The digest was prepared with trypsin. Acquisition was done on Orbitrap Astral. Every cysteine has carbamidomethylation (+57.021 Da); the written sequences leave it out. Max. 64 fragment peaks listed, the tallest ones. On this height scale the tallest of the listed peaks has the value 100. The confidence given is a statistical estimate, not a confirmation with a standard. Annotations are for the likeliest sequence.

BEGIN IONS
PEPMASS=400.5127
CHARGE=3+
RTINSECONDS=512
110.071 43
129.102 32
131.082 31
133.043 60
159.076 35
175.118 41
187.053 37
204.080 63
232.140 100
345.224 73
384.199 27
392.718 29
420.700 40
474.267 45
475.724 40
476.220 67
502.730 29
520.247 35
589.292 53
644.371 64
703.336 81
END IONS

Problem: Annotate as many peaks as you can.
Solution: 232.140 -> y2; 703.336 -> y6; 345.224 -> y3; 476.220 -> y8-NH3^2; 204.080 -> a2; 133.043 -> a1; 589.292 -> y5; 474.267 -> y4; 110.071 -> imm(H); 175.118 -> y1; 475.724 -> y8-H2O^2; 420.700 -> y7^2; 520.247 -> y9^2

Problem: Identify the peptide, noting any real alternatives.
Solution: CAQHNDELGR
Probability: 0.99

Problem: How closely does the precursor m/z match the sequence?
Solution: The computed m/z is 400.5122; the error is therefore +1.1 ppm.

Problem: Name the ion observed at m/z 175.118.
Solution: The signal at m/z 175.118 corresponds to y1, namely the last residue (R), charge 1+.

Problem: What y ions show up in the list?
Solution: y1, y2, y3, y4, y5, y6, y7 and y9.